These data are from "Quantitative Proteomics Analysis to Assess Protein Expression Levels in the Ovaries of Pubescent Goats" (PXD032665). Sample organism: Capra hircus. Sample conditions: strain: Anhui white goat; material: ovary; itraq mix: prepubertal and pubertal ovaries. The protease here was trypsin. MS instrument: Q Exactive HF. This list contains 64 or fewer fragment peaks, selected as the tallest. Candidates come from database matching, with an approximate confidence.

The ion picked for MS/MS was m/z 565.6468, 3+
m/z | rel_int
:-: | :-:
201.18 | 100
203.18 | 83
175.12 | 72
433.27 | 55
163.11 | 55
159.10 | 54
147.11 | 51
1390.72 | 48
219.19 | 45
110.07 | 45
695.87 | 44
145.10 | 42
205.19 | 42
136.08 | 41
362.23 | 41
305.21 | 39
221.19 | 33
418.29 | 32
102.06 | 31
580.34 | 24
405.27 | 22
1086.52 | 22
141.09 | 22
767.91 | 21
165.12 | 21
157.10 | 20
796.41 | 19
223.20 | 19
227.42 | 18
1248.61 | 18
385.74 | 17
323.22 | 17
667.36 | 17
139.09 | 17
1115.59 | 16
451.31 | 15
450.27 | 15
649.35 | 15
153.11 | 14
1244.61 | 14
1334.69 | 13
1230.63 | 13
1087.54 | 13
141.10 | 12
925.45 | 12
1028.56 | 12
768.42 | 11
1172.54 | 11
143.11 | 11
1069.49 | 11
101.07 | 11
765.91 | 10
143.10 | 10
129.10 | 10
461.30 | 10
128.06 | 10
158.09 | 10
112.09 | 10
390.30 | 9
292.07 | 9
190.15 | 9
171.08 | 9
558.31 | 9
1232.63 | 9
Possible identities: {"[+304.2054]-GAFSEEYK[+304.2054]R": "confident"}
Formula: C62[13C]14H119N19[15N]2O22
Calculated monoisotopic mass: 1693.9249 Da
Intensity explained: 30%
Bonds covered: 7 of 8
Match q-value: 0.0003
Protein's organism: Capra hircus
Neutral mass: 1693.919 Da
Residues whose order the peaks leave open: Y7-K8
Peak assignments: {"immonium E": 102.06, "immonium R-NH3": 112.09, "immonium Y": 136.08, "y1-NH3": 158.09, "y1": 175.12, "intact tag": 305.21, "b1": 362.23, "y3^2": 385.74, "a2": 405.27, "b2": 433.27, "y4^2": 450.27, "y6^2": 558.31, "b3": 580.34, "b4-H2O": 649.35, "b4": 667.36, "b5": 796.41, "b6": 925.45, "y5": 1028.56, "y6": 1115.59}